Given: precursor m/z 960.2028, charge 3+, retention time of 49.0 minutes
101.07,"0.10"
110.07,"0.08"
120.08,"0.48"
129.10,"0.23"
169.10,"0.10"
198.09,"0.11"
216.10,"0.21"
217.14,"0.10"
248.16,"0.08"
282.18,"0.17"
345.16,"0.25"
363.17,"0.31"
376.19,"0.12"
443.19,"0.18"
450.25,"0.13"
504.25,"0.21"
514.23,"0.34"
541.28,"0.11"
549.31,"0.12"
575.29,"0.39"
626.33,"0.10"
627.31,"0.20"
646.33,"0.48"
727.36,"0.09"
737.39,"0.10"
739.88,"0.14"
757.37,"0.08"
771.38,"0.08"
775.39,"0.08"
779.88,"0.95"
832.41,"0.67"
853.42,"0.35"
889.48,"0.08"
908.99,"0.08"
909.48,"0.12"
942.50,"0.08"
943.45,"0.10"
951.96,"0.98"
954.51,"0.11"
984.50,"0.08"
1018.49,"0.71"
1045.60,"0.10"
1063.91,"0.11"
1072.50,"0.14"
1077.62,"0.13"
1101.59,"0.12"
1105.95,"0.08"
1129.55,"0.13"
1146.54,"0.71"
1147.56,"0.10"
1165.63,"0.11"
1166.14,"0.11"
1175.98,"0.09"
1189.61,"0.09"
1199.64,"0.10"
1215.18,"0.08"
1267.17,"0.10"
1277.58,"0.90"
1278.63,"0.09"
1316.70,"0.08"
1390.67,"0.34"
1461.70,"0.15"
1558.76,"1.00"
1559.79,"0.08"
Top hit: GGVHVVKSVEEVEEVAGKMLNQVLVTK - 0.60 or something unlisted - 0.40
Annotated peaks:
101.07,"0.10" immonium Q
110.07,"0.08" immonium H
120.08,"0.48" unassigned
129.10,"0.23" y1-H2O
169.10,"0.10" unassigned
198.09,"0.11" unassigned
216.10,"0.21" unassigned
217.14,"0.10" unassigned
248.16,"0.08" y2
282.18,"0.17" unassigned
345.16,"0.25" unassigned
363.17,"0.31" unassigned
376.19,"0.12" unassigned
443.19,"0.18" unassigned
450.25,"0.13" b5
504.25,"0.21" unassigned
514.23,"0.34" unassigned
541.28,"0.11" unassigned
549.31,"0.12" b6
575.29,"0.39" unassigned
626.33,"0.10" unassigned
627.31,"0.20" unassigned
646.33,"0.48" unassigned
727.36,"0.09" unassigned
737.39,"0.10" unassigned
739.88,"0.14" b14^2+
757.37,"0.08" unassigned
771.38,"0.08" unassigned
775.39,"0.08" unassigned
779.88,"0.95" unassigned
832.41,"0.67" unassigned
853.42,"0.35" unassigned
889.48,"0.08" unassigned
908.99,"0.08" b18-NH3^2+
909.48,"0.12" b18-NH3^2+ 13C
942.50,"0.08" unassigned
943.45,"0.10" unassigned
951.96,"0.98" unassigned
954.51,"0.11" precursor-NH3^3+
984.50,"0.08" unassigned
1018.49,"0.71" unassigned
1045.60,"0.10" y9
1063.91,"0.11" unassigned
1072.50,"0.14" unassigned
1077.62,"0.13" unassigned
1101.59,"0.12" y20^2+
1105.95,"0.08" unassigned
1129.55,"0.13" unassigned
1146.54,"0.71" unassigned
1147.56,"0.10" unassigned
1165.63,"0.11" y21^2+
1166.14,"0.11" unassigned
1175.98,"0.09" unassigned
1189.61,"0.09" unassigned
1199.64,"0.10" unassigned
1215.18,"0.08" y22^2+
1267.17,"0.10" unassigned
1277.58,"0.90" unassigned
1278.63,"0.09" unassigned
1316.70,"0.08" unassigned
1390.67,"0.34" unassigned
1461.70,"0.15" b14-NH3
1558.76,"1.00" unassigned
1559.79,"0.08" b15-H2O
Likely also present: QSFPALMQWWAAQNSR (2+, m/z 960.97): 216.10 [b2], 363.17 [b3], 376.19 [y3], 504.25 [y4], 575.29 [y5], 646.33 [y6], 775.39 [b7], 832.41 [y7], 1018.49 [y8], 1146.54 [y9], 1277.58 [y10], 1390.67 [y11], 1558.76 [y13]

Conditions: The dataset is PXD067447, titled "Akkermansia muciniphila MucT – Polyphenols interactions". This one is from Akkermansia muciniphila ATCC BAA-835. The digestion used trypsin. Acquired on Orbitrap Exploris 480 with HCD.